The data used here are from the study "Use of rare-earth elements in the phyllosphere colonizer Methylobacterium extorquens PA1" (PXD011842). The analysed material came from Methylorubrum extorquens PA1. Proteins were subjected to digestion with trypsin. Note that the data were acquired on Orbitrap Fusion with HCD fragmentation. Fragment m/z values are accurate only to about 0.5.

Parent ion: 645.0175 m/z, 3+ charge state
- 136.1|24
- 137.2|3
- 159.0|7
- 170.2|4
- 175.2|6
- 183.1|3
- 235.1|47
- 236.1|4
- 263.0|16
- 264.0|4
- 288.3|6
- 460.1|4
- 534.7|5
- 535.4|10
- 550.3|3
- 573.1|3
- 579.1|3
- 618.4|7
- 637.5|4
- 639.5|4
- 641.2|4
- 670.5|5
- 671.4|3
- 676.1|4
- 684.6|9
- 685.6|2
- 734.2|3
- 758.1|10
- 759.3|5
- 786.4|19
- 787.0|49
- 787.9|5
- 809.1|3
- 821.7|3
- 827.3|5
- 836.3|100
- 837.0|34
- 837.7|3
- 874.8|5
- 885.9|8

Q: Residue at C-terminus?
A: R = arginine.

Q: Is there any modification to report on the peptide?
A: None.

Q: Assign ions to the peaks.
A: y1 +R 175.2; y5 670.5; y11 2+ 684.6; y12 2+ +F 758.1; y13 2+ +G 786.4; y14 2+ +V 836.3; b2 +YV 263.0; a2 235.1; Y immonium 136.1; W immonium 159.0

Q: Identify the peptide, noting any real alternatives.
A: YVVGFSPDRELPIVWR
Chance of being right: 0.99

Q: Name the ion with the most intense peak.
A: The annotation at m/z 836.3 is y14 2+, which stands for the last 14 residues (VGFSPDRELPIVWR), charge 2+.

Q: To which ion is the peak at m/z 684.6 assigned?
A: Ion: y11 2+. m/z: 684.6. Corresponds to the last 11 residues (SPDRELPIVWR), charge 2+.

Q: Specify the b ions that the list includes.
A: b2.